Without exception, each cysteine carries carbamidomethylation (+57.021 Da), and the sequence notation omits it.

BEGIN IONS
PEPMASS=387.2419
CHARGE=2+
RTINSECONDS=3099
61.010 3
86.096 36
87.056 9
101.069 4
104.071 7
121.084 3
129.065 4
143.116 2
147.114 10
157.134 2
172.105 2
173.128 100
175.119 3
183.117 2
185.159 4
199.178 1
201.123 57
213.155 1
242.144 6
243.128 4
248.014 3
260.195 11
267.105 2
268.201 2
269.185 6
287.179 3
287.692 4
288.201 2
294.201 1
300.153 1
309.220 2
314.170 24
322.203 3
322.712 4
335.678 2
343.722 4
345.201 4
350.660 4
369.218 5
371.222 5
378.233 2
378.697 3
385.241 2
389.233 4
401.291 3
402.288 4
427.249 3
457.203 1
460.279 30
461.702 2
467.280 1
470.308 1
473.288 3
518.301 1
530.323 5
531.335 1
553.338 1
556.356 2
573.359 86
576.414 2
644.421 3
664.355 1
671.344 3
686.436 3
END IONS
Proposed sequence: SLIAELK
Confidence in the match: 0.99
Intensity explained: 73%
Bond coverage: 6 of 6
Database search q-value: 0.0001
Source protein: Large ribosomal subunit protein eL18 (rpl18A, I3R8A5)
Precursor neutral mass: 772.469 Da
Assigned peaks:
mz,ion
86.096,imm L/I
147.114,y1
173.128,a2
201.123,b2
260.195,y2
287.179,y5++
314.170,int(IAE)
343.722,y6++
371.222,y3-H2O
378.233,parent-H2O++
385.241,b4
389.233,y3
427.249,int(LIAE)
460.279,y4
573.359,y5
686.436,y6

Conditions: Organism of origin: Haloferax mediterranei ATCC 33500. Sample conditions: strain: R-4 (ATCC 33500); material: membrane fraction (detergent micelles); genotype: wild type; treatment: anaerobic with 50 mM nitrate (denitrifying); time: 6 days anaerobic incubation; medium: 20% salt water with 0.5% yeast extract; extract: Triton X-100 solubilised membrane proteins; method: reversed-phase peptide LC, positive ESI QTOF, Auto MS/MS. The protease here was trypsin. The peptide ions were fragmented by CID.